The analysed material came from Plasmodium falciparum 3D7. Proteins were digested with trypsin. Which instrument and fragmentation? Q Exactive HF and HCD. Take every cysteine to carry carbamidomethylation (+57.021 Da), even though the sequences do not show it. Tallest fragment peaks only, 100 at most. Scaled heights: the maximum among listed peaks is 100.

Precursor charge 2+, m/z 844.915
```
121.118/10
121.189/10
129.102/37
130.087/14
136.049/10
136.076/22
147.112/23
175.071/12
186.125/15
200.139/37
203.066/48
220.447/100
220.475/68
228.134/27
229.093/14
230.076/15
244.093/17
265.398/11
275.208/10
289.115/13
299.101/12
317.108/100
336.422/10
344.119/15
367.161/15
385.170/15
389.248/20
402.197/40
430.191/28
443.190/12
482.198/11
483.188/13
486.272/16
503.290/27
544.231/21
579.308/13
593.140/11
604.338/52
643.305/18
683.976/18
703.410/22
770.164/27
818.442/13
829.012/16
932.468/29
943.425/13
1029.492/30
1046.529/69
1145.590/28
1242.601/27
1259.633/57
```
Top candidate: SDNINVNNDVTNNKK - 0.99
PTMs: none; Molecular formula: C67H113N23O28; Bonds covered: 13 of 14; From protein: Uncharacterized protein (PF3D7_0706500, C0H4L6); Residues: 774-788; Protein's organism: Plasmodium falciparum; Neutral mass: 1687.815 Da; Order not fixed by the main ion series: S1-D2
Labelled peaks:
147.112: y1
275.208: y2
389.248: y3
503.290: y4
604.338: y5
703.410: y6
818.442: y7
932.468: y8
1046.529: y9
1145.590: y10
1259.633: y11
203.066: b2
317.108: b3
430.191: b4
544.231: b5
643.305: b6
129.102: y1-H2O
130.087: y1-NH3
486.272: y4-NH3
1029.492: y9-NH3
1242.601: y11-NH3
299.101: b3-H2O
175.071: a2
289.115: a3
402.197: a4
200.139: int. NI-CO
228.134: int. NI
229.093: int. NN
230.076: int. DN
344.119: int. NND
443.190: int. VNND